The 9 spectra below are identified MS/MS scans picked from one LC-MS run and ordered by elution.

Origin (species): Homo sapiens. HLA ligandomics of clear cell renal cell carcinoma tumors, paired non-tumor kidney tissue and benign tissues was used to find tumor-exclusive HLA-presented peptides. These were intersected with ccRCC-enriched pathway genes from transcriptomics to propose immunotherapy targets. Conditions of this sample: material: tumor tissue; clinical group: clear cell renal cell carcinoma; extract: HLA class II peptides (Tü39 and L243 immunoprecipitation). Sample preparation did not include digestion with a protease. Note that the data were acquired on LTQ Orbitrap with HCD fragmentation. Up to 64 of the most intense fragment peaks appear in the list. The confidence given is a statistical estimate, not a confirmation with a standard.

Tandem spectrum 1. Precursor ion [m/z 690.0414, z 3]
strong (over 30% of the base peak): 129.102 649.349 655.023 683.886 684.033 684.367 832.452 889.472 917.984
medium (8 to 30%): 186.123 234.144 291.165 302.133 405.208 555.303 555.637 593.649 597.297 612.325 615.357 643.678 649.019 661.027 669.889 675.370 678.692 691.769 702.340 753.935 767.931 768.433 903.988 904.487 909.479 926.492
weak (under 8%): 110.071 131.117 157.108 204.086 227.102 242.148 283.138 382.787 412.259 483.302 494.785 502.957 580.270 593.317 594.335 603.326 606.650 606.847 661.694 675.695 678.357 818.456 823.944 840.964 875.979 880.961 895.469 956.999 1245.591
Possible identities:
* RTPKIQVYSRHPAENGKS: 90%
Ions assigned: 684.37 p-NH3^3; 683.89 b11^2; 917.98 b16^2; 832.45 b14^2; 889.47 b15^2; 684.03 p-H2O^3; 615.36 b10^2; 768.43 b13^2 isotope; 186.12 int(GK); 702.34 y7; 767.93 b13^2; 675.37 b11-NH3^2; 909.48 b16-NH3^2; 597.30 int(PAENGK); 405.21 y4; 291.17 y3; 234.14 y2; 110.07 immonium H; 1245.59 y11; 412.26 b7^2; 483.30 b4; 823.94 b14-NH3^2; 242.15 int(IQ); 880.96 b15-NH3^2; 606.85 b10-NH3^2

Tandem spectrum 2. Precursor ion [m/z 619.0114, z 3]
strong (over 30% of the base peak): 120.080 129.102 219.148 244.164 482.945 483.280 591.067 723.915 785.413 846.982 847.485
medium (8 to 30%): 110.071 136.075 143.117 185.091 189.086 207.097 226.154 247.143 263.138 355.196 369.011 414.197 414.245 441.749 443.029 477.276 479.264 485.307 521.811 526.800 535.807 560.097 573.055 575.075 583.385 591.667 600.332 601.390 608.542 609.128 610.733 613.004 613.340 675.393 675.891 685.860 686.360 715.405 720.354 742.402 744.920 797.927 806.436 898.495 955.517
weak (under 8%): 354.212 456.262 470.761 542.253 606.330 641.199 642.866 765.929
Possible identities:
* EKRPKNFGIGQDIQPK: 99%
Ions assigned: 129.10 y1-H2O; 244.16 y2; 785.41 y7; 120.08 immonium F; 686.36 b12^2 isotope; 613.34 p-NH3^3; 535.81 b9^2; 685.86 b12^2; 226.15 y2-H2O; 806.44 b14^2; 613.00 p-H2O^3; 955.52 y9; 526.80 b9-H2O^2; 441.75 b7-H2O^2; 600.33 y5; 479.26 b8^2; 742.40 b13^2; 898.50 y8; 485.31 y4; 414.20 int(IGQD); 414.25 b3; 355.20 y3-NH3; 354.21 y3-H2O

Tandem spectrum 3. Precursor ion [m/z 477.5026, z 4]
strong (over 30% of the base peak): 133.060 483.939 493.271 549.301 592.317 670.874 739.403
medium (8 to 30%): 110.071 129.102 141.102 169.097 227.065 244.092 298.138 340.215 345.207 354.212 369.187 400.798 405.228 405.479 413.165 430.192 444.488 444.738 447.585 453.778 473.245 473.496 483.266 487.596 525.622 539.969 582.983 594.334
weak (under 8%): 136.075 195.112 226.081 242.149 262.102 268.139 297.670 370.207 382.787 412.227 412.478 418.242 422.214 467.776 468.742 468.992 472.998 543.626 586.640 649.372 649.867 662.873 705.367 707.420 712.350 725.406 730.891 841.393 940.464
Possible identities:
* [Gln->pyro-Glu]-QRTPKIQVYSRHPAEN: 99%
Ions assigned: 493.27 b12^3; 133.06 y1; 670.87 b11^2; 739.40 b12^2; 592.32 b15^3; 473.25 p-NH3^4; 244.09 y2-H2O; 594.33 b5; 525.62 b13^3; 473.50 p-NH3^4 isotope; 110.07 immonium H; 447.59 b11^3; 298.14 int(PAE); 169.10 int(PA); 413.17 y4-NH3; 430.19 y4; 345.21 b6-H2O^2; 354.21 b6^2; 369.19 b3; 141.10 int(PA-CO); 730.89 b12-NH3^2; 268.14 b2; 467.78 b8^2; 297.67 b5^2; 136.08 immonium Y; 262.10 y2; 473.00 p-H2O^4; 707.42 b6; 418.24 b7^2; 242.15 int(IQ)

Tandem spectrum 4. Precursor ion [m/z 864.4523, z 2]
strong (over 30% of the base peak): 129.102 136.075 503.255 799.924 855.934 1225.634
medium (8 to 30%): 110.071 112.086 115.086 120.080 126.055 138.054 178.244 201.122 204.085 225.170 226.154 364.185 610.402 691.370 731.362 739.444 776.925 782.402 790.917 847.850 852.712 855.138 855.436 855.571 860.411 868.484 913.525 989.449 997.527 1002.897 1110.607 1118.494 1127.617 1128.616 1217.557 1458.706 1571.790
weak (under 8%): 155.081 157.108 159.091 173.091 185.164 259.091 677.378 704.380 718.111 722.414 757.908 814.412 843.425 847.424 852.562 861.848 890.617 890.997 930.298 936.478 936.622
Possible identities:
* RIQLVEEELDRAQE: 99%
Ions assigned: 855.93 p-NH3^2; 503.26 y4; 1225.63 b10; 997.53 b8; 790.92 b13^2; 691.37 b11^2; 739.44 b6; 868.48 b7; 1118.49 y9; 989.45 y8; 731.36 y6; 855.44 p-H2O^2; 610.40 b5; 860.41 y7; 1217.56 y10; 782.40 b13-NH3^2; 112.09 immonium R-NH3; 1458.71 y12; 1571.79 y13; 1110.61 b9; 259.09 y2-NH3; 722.41 b6-NH3

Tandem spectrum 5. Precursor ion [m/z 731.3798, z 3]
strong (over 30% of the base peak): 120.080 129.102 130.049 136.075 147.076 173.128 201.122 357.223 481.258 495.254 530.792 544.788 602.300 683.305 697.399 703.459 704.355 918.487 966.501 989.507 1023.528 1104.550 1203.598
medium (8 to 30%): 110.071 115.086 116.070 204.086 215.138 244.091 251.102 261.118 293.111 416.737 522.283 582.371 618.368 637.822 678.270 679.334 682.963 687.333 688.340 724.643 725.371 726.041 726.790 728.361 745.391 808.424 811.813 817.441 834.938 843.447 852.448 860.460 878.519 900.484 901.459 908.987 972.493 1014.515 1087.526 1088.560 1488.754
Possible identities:
* LSATLPNYEDVATFLRVDPA: 90%
Ions assigned: 136.08 immonium Y; 989.51 b9; 120.08 immonium F; 697.40 b7; 1104.55 b10; 173.13 a2; 918.49 y8; 1203.60 b11; 201.12 b2; 817.44 y7; 860.46 b8; 843.45 b8-NH3; 901.46 y16-H2O^2; 725.37 p-H2O^3; 900.48 y8-H2O; 972.49 b9-NH3

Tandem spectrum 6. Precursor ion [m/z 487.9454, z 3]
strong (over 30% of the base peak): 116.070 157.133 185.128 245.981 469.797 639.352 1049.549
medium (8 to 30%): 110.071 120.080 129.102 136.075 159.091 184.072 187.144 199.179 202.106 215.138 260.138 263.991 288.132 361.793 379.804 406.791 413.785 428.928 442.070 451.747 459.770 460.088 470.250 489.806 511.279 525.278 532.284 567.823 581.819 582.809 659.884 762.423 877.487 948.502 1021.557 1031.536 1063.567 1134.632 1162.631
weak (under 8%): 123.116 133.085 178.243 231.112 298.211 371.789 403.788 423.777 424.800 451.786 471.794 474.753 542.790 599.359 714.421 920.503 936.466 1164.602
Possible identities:
* AIITWYKRGGSLP: 99%
Ions assigned: 157.13 a2; 116.07 y1; 639.35 y11^2; 185.13 b2; 582.81 y10^2; 877.49 y8; 1063.57 y9; 532.28 y9^2; 159.09 immonium W; 136.08 immonium Y; 298.21 b3; 1164.60 y10; 714.42 y7

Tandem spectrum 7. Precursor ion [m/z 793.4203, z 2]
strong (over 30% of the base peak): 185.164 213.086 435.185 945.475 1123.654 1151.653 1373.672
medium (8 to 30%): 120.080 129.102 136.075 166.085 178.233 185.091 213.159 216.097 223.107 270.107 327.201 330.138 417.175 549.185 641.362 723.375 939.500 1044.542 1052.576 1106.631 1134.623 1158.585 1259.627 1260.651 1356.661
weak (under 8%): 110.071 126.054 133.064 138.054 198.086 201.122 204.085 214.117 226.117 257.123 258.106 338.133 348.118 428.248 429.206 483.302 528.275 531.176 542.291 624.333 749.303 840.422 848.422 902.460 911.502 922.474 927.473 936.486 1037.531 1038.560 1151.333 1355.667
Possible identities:
* IVNTNVPRASVPDGF: 99%
Ions assigned: 945.48 y9; 435.19 y4; 1123.65 a11; 1151.65 b11; 1373.67 y13; 185.16 a2; 213.09 int(PD); 1158.59 y11; 1259.63 y12; 213.16 b2; 1044.54 y10; 120.08 immonium F; 216.10 int(NT); 270.11 int(PDG); 417.18 y4-H2O; 1052.58 b10; 185.09 int(PD-CO); 327.20 b3; 223.11 y2; 166.09 y1; 1134.62 b11-NH3; 641.36 b6; 330.14 int(NTN); 338.13 y3; 429.21 int(VNTN); 1355.67 y13-H2O; 848.42 y8; 428.25 b4; 214.12 int(VN); 542.29 b5; 624.33 b6-NH3; 198.09 int(NT-H2O)

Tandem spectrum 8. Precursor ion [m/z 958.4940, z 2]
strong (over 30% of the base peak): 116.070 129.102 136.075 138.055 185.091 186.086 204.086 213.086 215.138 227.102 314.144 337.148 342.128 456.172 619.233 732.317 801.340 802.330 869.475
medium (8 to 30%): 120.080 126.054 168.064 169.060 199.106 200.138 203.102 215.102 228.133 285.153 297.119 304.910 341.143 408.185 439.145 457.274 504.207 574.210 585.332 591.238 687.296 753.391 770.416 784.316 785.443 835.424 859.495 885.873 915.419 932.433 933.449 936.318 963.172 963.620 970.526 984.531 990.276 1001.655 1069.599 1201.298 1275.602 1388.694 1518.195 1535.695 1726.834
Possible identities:
* DPENYLSIKTNIQGQVP: 99%
Ions assigned: 619.23 b5; 456.17 b4; 732.32 b6; 136.08 immonium Y; 342.13 b3; 801.34 b7-H2O; 185.09 a2; 116.07 y1; 213.09 b2; 215.14 y2; 314.14 int(QGQ); 504.21 int(PENY); 341.14 int(PEN); 932.43 b8; 1388.69 b12; 285.15 int(GQV); 439.15 b4-NH3; 457.27 int(IKTN); 591.24 a5

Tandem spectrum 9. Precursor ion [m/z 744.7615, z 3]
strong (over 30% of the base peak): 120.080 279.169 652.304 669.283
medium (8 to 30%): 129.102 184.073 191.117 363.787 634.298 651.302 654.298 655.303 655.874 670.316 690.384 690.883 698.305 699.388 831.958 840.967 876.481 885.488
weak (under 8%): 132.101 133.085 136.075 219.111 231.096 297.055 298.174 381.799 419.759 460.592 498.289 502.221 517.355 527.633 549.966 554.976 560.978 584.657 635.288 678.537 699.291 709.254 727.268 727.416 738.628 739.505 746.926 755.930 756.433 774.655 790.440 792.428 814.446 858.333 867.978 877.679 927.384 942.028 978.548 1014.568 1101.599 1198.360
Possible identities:
* KAPDKNVIFSPLSISTALAFL: 90%
Ions assigned: 120.08 immonium F; 279.17 y2; 885.49 b17^2; 876.48 b17-H2O^2; 699.39 b13^2; 690.88 b13-H2O^2 isotope; 840.97 b16-H2O^2; 690.38 b13-H2O^2; 655.87 b12^2; 790.44 b15-H2O^2; 942.03 b18^2; 132.10 y1; 756.43 b14^2 isotope; 498.29 b9-H2O^2; 746.93 b14-H2O^2; 298.17 int(SPL); 755.93 b14^2